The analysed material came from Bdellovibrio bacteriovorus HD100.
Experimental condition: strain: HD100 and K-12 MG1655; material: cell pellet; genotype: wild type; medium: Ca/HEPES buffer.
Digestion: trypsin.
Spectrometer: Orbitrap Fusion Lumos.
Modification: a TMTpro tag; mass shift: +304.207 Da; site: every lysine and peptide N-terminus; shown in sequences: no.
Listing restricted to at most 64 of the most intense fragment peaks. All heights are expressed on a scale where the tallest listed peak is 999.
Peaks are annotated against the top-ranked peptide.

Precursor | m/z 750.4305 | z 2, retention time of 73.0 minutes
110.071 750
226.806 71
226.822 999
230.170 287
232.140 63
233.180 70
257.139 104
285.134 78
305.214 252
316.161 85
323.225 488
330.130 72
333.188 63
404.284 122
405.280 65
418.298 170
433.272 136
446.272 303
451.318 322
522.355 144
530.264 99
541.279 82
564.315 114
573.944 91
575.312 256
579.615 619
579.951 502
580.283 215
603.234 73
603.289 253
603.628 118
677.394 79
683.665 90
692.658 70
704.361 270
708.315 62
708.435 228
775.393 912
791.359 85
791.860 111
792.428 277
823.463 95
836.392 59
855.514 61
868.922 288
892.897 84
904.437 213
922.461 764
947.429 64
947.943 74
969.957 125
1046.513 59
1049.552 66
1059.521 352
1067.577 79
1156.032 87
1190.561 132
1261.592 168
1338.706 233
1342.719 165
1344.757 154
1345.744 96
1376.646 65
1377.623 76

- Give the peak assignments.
  451.318 → y_1
522.355 → y_2
708.435 → y_3
823.463 → y_4
1067.577 → y_6
433.272 → b_1
564.315 → b_2
677.394 → b_3
792.428 → b_4
1049.552 → b_6
775.393 → b_4-NH3
405.280 → a_1
305.214 → cleaved tag

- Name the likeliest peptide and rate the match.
  QMLDWAK
Conf.: confident, 99%

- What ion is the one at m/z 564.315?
  The peak at m/z 564.315 comes from b_2, that is, the first 2 residues (QM), charge 1+.